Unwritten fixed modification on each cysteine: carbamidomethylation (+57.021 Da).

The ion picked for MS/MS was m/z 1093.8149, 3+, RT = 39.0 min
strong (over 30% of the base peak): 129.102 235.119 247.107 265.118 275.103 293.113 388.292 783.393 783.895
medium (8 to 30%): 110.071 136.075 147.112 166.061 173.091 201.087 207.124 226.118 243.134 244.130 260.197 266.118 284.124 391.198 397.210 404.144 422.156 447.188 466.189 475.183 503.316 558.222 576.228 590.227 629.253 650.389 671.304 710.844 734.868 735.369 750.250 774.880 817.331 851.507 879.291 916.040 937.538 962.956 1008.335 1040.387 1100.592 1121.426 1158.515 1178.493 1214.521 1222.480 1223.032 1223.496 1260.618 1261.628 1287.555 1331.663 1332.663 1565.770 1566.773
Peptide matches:
1. EYEATLEECCAKDDPHACYSTVFDKLK: 0.99
Chemical formula: C140H211N35O50S3; Error: +0.7 ppm; Backbone bonds with an ion: 13 of 26; Protein match: Albumin (ALB, P02769); Location: 375-401; Protein's organism: Bos taurus; Measured neutral mass: 3278.423 Da; Residues whose order the peaks leave open: E1-Y2, A4-D14, S20-V22
Assignments:
a(2): 265.12
PH internal: 235.12
y(1)-18: 129.10
y(13)(2+) iso1: 783.90
y(13)(2+): 783.39
b(2): 293.11
b(2)-18: 275.10
y(3): 388.29
y(13) iso1: 1566.77
b(3): 422.16
b(3)-18: 404.14
y(12)(2+) iso1: 735.37
y(2): 260.20
Y immonium: 136.08
y(12)(2+): 734.87
KD internal: 244.13
b(5)-18: 576.23
y(5): 650.39
y(11) iso1: 1332.66
y(11): 1331.66
y(10) iso1: 1261.63
y(10): 1260.62
y(13): 1565.77
H immonium: 110.07
b(4)-18: 475.18
y(4): 503.32
y(1): 147.11
FDK internal: 391.20
LE internal: 243.13
y(8): 937.54
y(9): 1100.59
PH-28 internal: 207.12
y(13)-17(2+): 774.88
EA internal: 201.09
PHAC internal: 466.19
AT internal: 173.09
PHACY internal: 629.25

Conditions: Organism: Mus musculus. Sample conditions: material: keratinocytes; genotype: Cre-inducible TurboID-MAP3K1 transgenic. The digest was prepared with trypsin. Instrument: Orbitrap Eclipse; fragmentation: HCD.